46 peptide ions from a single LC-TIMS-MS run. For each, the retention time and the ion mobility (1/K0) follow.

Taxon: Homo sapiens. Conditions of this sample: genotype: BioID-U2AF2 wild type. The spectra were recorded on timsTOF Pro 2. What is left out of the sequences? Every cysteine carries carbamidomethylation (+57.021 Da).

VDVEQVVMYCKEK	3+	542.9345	26.0	0.852
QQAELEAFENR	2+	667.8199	51.1	0.971
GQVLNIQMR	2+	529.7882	55.2	0.911
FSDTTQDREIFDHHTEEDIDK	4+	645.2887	48.6	0.928
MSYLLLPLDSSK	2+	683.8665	84.5	0.980
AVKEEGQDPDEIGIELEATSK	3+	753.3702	60.8	0.957
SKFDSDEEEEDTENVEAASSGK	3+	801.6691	43.4	0.931
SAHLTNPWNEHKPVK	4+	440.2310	31.1	0.829
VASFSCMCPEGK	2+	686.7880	47.5	0.993
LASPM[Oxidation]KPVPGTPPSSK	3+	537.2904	33.4	0.847
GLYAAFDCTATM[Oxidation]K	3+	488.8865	57.9	0.827
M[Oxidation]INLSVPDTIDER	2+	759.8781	68.1	1.036
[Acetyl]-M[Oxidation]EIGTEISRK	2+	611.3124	44.0	0.966
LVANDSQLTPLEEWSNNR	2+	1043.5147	75.1	1.192
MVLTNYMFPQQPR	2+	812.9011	75.9	1.079
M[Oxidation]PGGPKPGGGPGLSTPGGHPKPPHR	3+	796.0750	27.6	0.953
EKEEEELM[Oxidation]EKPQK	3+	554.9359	25.3	0.831
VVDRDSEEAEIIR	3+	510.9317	41.1	0.855
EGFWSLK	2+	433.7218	63.8	0.785
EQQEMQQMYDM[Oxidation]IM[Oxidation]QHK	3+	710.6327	60.9	0.964
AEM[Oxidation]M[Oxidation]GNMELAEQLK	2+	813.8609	54.9	1.075
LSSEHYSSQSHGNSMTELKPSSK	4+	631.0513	29.1	0.916
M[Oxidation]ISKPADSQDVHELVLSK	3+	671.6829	48.1	0.987
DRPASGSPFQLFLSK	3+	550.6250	78.3	0.796
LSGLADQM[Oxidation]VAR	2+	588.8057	40.8	0.937
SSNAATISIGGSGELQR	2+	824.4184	54.3	1.065
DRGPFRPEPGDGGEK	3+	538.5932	28.7	0.872
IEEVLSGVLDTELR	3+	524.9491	83.6	0.879
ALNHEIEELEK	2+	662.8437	47.1	1.018
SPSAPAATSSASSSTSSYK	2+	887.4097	31.4	1.104
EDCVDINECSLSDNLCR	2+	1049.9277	64.5	1.186
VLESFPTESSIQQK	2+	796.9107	58.3	1.085
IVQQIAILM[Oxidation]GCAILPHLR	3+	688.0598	86.1	0.980
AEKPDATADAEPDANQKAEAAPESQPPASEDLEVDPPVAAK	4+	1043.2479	58.2	1.112
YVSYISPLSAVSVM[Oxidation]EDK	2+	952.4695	77.7	1.179
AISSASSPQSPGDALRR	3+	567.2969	37.6	0.874
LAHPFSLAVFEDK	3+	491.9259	72.6	0.812
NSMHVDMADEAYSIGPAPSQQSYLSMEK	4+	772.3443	74.0	0.998
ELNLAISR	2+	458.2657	54.2	0.826
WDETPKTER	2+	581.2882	30.4	0.917
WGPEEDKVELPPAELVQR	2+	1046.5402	73.4	1.222
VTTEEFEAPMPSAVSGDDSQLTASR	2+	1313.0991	72.6	1.322
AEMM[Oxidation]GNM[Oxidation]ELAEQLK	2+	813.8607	51.6	1.059
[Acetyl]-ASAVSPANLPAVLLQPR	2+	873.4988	98.9	1.133
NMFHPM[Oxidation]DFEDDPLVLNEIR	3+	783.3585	84.9	0.933
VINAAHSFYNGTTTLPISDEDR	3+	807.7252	66.4	0.955